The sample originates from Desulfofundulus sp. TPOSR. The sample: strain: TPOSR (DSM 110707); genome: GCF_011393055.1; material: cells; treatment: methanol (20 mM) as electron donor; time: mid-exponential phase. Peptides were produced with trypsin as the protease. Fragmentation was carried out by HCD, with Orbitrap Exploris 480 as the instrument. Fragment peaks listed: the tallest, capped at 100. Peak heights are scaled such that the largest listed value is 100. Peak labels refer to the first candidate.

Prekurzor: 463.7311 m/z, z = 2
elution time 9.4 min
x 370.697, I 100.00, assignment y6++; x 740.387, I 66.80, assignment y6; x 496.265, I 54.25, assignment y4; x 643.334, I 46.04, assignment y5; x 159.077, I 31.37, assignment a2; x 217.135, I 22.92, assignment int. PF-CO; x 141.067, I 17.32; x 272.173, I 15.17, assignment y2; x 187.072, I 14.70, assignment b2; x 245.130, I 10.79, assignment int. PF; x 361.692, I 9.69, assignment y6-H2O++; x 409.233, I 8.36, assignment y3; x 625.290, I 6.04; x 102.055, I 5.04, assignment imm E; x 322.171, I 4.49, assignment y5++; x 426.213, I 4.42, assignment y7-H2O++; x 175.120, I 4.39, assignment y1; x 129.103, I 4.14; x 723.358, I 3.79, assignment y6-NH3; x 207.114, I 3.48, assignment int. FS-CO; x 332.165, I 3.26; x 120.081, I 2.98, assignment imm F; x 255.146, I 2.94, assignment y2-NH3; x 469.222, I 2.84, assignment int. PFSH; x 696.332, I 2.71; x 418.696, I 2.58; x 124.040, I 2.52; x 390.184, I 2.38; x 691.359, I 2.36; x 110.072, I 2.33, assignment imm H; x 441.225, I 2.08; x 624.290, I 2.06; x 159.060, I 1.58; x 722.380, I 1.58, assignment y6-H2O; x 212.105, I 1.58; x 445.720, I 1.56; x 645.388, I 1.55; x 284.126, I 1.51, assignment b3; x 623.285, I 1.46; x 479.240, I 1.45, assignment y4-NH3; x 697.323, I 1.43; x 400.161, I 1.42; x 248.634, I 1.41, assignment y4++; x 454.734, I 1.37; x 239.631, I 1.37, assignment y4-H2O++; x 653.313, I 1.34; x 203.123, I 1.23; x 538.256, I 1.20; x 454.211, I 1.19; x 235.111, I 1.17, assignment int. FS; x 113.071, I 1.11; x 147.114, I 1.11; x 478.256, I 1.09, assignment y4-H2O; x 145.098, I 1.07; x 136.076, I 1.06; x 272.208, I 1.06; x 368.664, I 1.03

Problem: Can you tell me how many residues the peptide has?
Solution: Peptide length = 8 residues.

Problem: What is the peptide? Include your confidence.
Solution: GEPFSHPR (prob. 99%)